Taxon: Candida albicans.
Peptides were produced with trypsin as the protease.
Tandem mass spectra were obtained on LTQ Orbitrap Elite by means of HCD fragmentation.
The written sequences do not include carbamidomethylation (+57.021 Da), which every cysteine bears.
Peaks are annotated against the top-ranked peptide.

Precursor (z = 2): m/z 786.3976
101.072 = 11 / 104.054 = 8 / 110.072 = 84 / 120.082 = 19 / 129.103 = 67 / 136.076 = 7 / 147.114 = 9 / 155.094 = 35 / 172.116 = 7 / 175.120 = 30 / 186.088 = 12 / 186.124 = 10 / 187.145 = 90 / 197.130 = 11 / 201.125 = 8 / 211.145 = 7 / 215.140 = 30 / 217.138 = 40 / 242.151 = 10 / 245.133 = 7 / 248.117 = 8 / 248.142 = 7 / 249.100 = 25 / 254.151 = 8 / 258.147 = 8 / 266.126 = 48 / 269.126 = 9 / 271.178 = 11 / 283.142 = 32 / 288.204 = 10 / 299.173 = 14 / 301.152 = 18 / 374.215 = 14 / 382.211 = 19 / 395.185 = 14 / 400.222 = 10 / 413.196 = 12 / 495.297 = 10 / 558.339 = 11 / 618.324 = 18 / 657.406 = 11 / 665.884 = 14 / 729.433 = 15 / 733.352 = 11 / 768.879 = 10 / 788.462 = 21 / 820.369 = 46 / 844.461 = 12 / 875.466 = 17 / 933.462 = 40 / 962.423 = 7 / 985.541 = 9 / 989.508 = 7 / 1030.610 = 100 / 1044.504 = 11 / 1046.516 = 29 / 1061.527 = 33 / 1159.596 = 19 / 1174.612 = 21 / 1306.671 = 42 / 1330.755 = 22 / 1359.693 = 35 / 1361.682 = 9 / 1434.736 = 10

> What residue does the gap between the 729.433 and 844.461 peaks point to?
The residue matching the gap of 115.028 is aspartate (D), residue mass 115.027.

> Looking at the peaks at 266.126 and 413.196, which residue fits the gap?
The spacing of 147.070 matches phenylalanine (F), whose residue mass is 147.068.

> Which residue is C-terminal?
Arginine [R].

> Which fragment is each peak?
101.07 -> immonium Q, 110.07 -> immonium H, 120.08 -> immonium F, 175.12 -> y1, 248.12 -> b2-H2O, 249.10 -> b2-NH3, 266.13 -> b2, 374.22 -> y3, 395.19 -> b3-H2O, 413.20 -> b3, 729.43 -> y6, 844.46 -> y7, 1046.52 -> y9, 1159.60 -> y10, 1306.67 -> y11, 1434.74 -> y12

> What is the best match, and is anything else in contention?
HQFISDDLLEQAR - 99%

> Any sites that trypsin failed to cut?
None present.

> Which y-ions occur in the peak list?
y1, y3, y6, y7, y9, y10, y11 and y12.